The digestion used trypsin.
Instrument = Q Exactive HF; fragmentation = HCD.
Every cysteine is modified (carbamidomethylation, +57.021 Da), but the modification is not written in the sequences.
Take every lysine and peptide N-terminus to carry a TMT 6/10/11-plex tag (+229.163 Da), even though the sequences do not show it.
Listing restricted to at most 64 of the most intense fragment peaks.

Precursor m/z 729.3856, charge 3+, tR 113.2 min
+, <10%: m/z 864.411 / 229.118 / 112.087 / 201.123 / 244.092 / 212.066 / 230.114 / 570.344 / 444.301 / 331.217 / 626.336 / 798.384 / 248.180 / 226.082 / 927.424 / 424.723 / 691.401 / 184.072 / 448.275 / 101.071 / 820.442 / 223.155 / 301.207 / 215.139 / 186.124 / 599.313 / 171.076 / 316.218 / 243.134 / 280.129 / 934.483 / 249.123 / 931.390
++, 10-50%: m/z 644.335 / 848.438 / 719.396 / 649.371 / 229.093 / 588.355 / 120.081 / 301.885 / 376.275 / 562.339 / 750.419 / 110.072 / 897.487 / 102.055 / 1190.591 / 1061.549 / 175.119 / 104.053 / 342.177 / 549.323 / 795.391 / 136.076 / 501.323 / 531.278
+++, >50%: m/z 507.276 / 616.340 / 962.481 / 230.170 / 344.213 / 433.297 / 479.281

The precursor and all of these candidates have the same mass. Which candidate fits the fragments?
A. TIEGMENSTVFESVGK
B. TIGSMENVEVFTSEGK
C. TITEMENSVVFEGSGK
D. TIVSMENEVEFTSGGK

B. Matching the b and y ions to the spectrum gives 4 for A, 15 for B, 5 for C and 4 for D.

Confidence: 99%
Assigned peaks: 376.275 [y1], 433.297 [y2], 562.339 [y3], 649.371 [y4], 750.419 [y5], 897.487 [y6], 331.217 [b1], 444.301 [b2], 501.323 [b3], 588.355 [b4], 719.396 [b5], 848.438 [b6], 962.481 [b7], 1061.549 [b8], 1190.591 [b9], 570.344 [b4-H2O], 691.401 [a5], 820.442 [a6], 934.483 [a7], 102.055 [imm E], 104.053 [imm M], 120.081 [imm F], 230.170 [tag ion]